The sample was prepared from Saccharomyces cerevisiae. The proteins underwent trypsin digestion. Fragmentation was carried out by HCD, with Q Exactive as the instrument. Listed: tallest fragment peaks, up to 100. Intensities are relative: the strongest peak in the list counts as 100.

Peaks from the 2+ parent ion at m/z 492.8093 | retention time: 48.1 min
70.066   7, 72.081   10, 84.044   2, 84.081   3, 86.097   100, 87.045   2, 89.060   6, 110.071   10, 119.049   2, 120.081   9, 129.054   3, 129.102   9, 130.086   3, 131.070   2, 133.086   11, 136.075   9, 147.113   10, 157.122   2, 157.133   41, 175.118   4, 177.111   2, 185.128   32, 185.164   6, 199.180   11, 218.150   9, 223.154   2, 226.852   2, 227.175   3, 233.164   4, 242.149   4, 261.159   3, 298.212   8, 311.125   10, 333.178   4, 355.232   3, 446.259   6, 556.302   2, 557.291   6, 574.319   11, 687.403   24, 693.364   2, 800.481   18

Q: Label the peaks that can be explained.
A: 84.044 -> imm(Q-NH3), 84.081 -> imm(K-NH3), 86.097 -> imm(L/I), 129.102 -> y1-H2O, 130.086 -> y1-NH3, 147.113 -> y1, 157.133 -> a2, 185.128 -> b2, 199.180 -> int(LI-CO), 218.150 -> y2, 227.175 -> int(LI), 242.149 -> int(LQ), 298.212 -> b3, 333.178 -> y3, 355.232 -> int(ILQ), 446.259 -> y4, 557.291 -> y5-NH3, 574.319 -> y5, 687.403 -> y6, 800.481 -> y7

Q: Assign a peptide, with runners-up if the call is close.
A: ALILQIDAK
Confidence in the match: 99%

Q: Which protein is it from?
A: General transcription and DNA repair factor IIH subunit TFB5 (TFB5, Q3E7C1), residues 18 to 26.

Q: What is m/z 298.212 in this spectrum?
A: m/z: 298.212 | Ion: b3 | Description: the first 3 residues (ALI), charge 1+

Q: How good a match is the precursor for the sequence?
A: Computed m/z 492.8080, giving +2.6 ppm error.